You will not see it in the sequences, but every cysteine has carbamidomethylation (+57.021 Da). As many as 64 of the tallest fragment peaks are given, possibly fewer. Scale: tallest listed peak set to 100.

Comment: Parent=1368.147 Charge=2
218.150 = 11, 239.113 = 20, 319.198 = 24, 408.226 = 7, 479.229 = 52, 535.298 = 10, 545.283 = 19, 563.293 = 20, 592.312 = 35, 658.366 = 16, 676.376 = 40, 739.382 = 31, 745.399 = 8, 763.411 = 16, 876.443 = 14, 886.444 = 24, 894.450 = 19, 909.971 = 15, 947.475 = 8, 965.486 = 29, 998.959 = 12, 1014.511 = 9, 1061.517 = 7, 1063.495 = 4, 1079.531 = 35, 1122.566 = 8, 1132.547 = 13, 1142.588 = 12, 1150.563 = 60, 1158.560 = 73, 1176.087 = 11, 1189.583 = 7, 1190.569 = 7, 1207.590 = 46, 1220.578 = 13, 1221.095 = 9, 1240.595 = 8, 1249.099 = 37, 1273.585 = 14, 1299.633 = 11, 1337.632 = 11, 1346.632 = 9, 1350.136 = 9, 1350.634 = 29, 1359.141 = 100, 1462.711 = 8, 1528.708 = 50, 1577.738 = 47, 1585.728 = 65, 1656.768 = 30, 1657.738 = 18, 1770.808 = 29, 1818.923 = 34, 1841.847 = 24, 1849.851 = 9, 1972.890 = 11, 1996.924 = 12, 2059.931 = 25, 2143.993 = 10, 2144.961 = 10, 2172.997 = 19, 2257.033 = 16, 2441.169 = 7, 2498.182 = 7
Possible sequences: {"HTGPGILSMANAGPGTN(+0.98)GSQFFLCTAK": "firm"}
Mods: deamidation on N17
Explained intensity: 85%
Backbone bonds with an ion: 19 of 26
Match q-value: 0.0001
From protein: Peptidyl-prolyl cis-trans isomerase (NEMVEDRAFT_v1g237586, A7SXN2)
Neutral mass: 2734.279 Da
Residues whose order the peaks leave open: H1-T2, P4-I6, P14-T16, G18-S19, A26-K27
Annotation: 218.15 y2, 239.11 b2, 319.20 y3, 408.23 internal FFL, 479.23 y4, 535.30 a6, 545.28 b6-H2O, 563.29 b6, 592.31 y5, 658.37 b7-H2O, 676.38 b7, 739.38 y6, 745.40 b8-H2O, 763.41 b8, 876.44 b9-H2O, 886.44 y7, 894.45 b9, 947.48 b10-H2O, 965.49 b10, 998.96 b21++, 1014.51 y8, 1061.52 b11-H2O, 1063.50 b22-H2O++, 1079.53 b11, 1122.57 a12, 1132.55 b12-H2O, 1150.56 b12, 1158.56 y10, 1189.58 b13-H2O, 1190.57 b13-NH3, 1207.59 b13, 1220.58 y24++, 1240.60 y25-NH3++, 1249.10 y25++, 1273.59 y11, 1359.14 prec-H2O++, 1462.71 b16, 1528.71 y14, 1577.74 b17, 1585.73 y15, 1656.77 y16, 1770.81 y17, 1841.85 y18, 1849.85 b20, 1972.89 y19, 1996.92 b21, 2059.93 y20, 2143.99 b22, 2173.00 y21

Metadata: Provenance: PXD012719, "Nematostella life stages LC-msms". Derived from Nematostella vectensis. Digested with trypsin. Spectra from Q Exactive, fragmentation method HCD.